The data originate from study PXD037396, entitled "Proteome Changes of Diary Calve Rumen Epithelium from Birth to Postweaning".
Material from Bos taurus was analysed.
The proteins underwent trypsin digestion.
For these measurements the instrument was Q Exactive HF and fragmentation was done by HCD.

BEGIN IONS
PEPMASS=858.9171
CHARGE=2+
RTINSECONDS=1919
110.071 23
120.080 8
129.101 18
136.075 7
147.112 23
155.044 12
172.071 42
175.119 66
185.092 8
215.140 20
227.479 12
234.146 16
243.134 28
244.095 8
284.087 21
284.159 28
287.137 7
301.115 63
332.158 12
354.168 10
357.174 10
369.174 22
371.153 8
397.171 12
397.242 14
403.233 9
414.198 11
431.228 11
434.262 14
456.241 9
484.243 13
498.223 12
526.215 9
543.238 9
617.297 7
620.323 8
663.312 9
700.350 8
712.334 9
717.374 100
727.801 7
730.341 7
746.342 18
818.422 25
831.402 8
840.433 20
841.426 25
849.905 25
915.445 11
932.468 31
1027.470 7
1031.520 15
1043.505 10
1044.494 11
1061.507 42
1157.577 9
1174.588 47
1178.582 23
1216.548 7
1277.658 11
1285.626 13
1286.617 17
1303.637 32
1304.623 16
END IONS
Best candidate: GNELELENTPGESLSK [confident]
Modifications: none
Theoretical neutral mass: 1715.8214 Da
Precursor error: -1.0 ppm
Cleavages seen: 12 of 15
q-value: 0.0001
Measured neutral mass: 1715.820 Da
Annotated peaks: 129.101 = y1-H2O | 147.112 = y1 | 155.044 = b2-NH3 | 172.071 = b2 | 215.140 = internal EL-CO | 234.146 = y2 | 243.134 = internal EL | 284.087 = b3-NH3 | 301.115 = b3 | 357.174 = internal NEL | 371.153 = internal PGES | 397.171 = b4-NH3 | 414.198 = b4 | 434.262 = y4 | 526.215 = b5-NH3 | 543.238 = b5 | 620.323 = y6 | 700.350 = y7-NH3 | 717.374 = y7 | 818.422 = y8 | 849.905 = p-H2O++ | 915.445 = y9-NH3 | 932.468 = y9 | 1043.505 = y10-H2O | 1044.494 = y10-NH3 | 1061.507 = y10 | 1157.577 = y11-NH3 | 1174.588 = y11 | 1285.626 = y12-H2O | 1286.617 = y12-NH3 | 1303.637 = y12